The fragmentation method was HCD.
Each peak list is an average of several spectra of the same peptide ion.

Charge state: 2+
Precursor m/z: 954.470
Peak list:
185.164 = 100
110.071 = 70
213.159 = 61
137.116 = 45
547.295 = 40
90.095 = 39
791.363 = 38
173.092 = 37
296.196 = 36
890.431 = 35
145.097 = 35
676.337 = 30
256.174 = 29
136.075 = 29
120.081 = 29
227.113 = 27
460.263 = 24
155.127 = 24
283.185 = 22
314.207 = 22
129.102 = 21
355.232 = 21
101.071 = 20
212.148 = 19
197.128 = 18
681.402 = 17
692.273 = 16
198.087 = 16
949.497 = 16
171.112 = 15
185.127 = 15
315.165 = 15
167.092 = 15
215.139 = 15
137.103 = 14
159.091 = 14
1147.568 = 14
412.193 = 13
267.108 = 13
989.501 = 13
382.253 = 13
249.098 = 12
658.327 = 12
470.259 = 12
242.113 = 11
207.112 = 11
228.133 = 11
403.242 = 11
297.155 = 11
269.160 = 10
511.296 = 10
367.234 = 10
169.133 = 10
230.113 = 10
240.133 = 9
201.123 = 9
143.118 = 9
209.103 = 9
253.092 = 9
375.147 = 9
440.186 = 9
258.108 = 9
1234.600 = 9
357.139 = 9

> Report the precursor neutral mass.
Mass (neutral) 1906.925 Da, computed as (m/z − 1.00728) × 2.

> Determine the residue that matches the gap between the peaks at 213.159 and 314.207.
Here the gap is 101.048, a match for threonine (T) with its residue mass of 101.048.

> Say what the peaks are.
120.08 is imm F; 137.12 is y(1)-H2O; 145.10 is internal-TA-CO; 155.13 is y(1); 173.09 is internal-TA; 185.16 is a(2); 197.13 is internal-IT-H2O; 201.12 is internal-TV; 213.16 is b(2); 215.14 is internal-IT; 256.17 is y(2); 296.20 is b(3)-H2O; 314.21 is b(3); 367.23 is b(4)-H2O; 375.15 is internal-TASD; 403.24 is y(3); 460.26 is y(4); 547.30 is y(5); 658.33 is y(6)-H2O; 676.34 is y(6); 791.36 is y(7); 890.43 is y(8); 989.50 is y(9); 1147.57 is y(11); 1234.60 is y(12)

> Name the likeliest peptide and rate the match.
1. VITASDSSGTVVDESGFTK[Label:13C(6)15N(2)] (0.99)

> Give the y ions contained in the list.
y1, y2, y3, y4, y5, y6, y7, y8, y9, y11 and y12.